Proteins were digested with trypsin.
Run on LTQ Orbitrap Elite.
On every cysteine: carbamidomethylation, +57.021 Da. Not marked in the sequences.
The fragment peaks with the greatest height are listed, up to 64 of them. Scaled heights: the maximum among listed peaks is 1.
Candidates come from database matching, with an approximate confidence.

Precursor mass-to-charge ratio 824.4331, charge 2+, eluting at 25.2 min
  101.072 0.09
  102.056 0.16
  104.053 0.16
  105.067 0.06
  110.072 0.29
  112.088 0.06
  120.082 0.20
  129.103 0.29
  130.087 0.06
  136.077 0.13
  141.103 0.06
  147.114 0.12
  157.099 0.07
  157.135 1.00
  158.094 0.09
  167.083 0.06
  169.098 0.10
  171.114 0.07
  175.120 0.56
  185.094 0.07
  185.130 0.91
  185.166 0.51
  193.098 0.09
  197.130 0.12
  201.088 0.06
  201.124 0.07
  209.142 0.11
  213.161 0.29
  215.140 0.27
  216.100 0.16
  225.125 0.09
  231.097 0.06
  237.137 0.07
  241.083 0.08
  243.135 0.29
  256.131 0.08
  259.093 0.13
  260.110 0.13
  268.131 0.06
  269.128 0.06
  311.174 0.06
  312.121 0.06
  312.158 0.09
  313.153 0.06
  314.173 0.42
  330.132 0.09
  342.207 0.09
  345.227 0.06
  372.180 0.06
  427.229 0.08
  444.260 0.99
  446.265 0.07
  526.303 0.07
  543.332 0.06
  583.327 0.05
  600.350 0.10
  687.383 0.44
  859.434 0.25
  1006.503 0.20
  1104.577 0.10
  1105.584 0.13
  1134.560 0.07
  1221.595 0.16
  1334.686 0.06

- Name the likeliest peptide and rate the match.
  AIELSQFGDSGPTGIR, 99%

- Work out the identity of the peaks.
  y1 (175.120), y3 (345.227), y5 (543.332), y6 (600.350), y7 (687.383), y9 (859.434), y10 (1006.503), y11 (1134.560), y12 (1221.595), y13 (1334.686), b2 (185.130), b3 (314.173), y1-NH3 (158.094), y5-NH3 (526.303), y6-NH3 (583.327), a2 (157.135), internal GI (171.114), internal LS (201.124), internal IE-CO (215.140), internal SQ (216.100), internal IE-H2O (225.125), internal IE (243.135), internal GPT (256.131), internal GPTG (313.153), immonium Q (101.072), immonium E (102.056), immonium R-NH3 (112.088), immonium F (120.082)

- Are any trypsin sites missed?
  No.